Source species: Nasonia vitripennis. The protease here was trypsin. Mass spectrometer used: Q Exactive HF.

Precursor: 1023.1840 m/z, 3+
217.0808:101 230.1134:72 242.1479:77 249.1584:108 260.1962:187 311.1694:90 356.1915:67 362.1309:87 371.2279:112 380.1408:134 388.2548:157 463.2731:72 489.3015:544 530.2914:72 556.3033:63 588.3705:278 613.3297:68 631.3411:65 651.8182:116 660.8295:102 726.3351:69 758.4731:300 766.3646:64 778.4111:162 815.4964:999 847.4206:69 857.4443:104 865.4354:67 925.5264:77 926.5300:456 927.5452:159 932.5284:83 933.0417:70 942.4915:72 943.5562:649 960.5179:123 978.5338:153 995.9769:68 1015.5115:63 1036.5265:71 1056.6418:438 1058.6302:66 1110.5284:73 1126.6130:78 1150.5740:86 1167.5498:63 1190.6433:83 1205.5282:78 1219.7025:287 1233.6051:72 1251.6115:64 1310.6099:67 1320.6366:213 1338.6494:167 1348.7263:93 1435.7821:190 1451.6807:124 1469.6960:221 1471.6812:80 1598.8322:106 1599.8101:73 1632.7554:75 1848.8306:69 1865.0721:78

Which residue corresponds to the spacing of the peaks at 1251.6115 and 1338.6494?
The gap comes to 87.0379. The residue that fits is serine (S), residue mass 87.0320.

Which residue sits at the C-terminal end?
K, lysine.

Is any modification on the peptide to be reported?
No modifications to list.

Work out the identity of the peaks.
  260.1962 y2 +IK
  388.2548 y3 +Q
  489.3015 y4 +T
  588.3705 y5 +V
  758.4731 y7 +GI
  815.4964 y8 +G
  943.5562 y9 +Q
  1056.6418 y10 +I
  1219.7025 y11 +Y
  1348.7263 y12 +E
  1435.7821 y13 +S
  1598.8322 y14 +Y
  530.2914 b5
  631.3411 b6 +T
  778.4111 b7 +F
  865.4354 b8 +S
  978.5338 b9 +I
  1150.5740 b11 +GD
  1251.6115 b12 +T
  1338.6494 b13 +S
  1469.6960 b14 +M
  1632.7554 b15 +Y
  1848.8306 b17 +SE
  371.2279 y3-17
  926.5300 y9-17
  463.2731 y9-18^2
  613.3297 b6-18
  960.5179 b9-18
  1233.6051 b12-18
  1320.6366 b13-18
  1451.6807 b14-18
  217.0808 internal DT
  230.1134 internal TQ
  242.1479 internal IQ
  356.1915 internal IQGG
  362.1309 internal YSE-18
  380.1408 internal YSE

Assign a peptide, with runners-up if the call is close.
VLGPYTFSIGDTSMYSEYIQGGIVTQIK
Probability correct: 99%